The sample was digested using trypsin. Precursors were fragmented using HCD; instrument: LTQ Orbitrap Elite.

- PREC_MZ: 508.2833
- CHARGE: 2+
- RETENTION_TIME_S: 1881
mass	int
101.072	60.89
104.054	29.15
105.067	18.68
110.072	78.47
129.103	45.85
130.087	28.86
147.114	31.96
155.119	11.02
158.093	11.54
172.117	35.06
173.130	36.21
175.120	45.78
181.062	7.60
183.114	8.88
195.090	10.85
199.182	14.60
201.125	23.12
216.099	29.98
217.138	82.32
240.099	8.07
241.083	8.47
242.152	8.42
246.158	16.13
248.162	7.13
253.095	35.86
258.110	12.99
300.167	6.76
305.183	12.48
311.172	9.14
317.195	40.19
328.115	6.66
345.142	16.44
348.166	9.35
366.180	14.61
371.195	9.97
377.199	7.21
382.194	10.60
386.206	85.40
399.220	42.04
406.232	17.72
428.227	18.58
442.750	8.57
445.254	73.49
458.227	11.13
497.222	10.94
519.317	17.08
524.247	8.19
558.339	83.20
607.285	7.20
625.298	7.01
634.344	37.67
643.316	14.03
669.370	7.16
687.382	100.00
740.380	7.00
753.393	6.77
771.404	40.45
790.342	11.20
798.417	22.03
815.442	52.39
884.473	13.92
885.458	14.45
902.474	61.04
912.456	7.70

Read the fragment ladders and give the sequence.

The precursor sits at m/z 508.2833 with charge 2+, so the neutral mass is 1014.552 Da.

The y series is read from the C-terminus and starts from water plus a proton (19.018):
y1 175.120: +156.102 = R
y2 246.158: +71.038 = A
y3 317.195: +71.037 = A
y4 445.254: +128.059 = Q
y5 558.339: +113.085 = L/I
y6 687.382: +129.043 = E
y7 815.442: +128.060 = Q
y8 902.474: +87.032 = S
What is left from the last y ion to MH+: 113.09 = L/I

b ions, from the N-terminus, starting at a proton (1.007):
b2 201.125: +200.118 = perhaps L/I + S, or T + V (order unknown)
b4 458.227: +257.102 = perhaps A + W, or C(+57.02) + P, or E + Q (order unknown)

The matching sequence is LSQEIQAAR, which has a calculated mass of 1014.546 Da. Caveat: nothing in these steps tells L from I.

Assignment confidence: 0.99
Annotation: y1 at 175.120, y2 at 246.158, y3 at 317.195, y4 at 445.254, y5 at 558.339, y6 at 687.382, y7 at 815.442, y8 at 902.474, b2 at 201.125, b4 at 458.227, y1-NH3 at 158.093, y3-NH3 at 300.167, y4-NH3 at 428.227, y6-H2O at 669.370, y7-NH3 at 798.417, y7-H2O 2+ at 399.220, b2-H2O at 183.114, b3-H2O at 311.172, a2 at 173.130, int. SQ at 216.099, int. QE-H2O at 240.099, int. IQ at 242.152, int. QE at 258.110, int. SQE at 345.142, int. QEI at 371.195, immonium Q at 101.072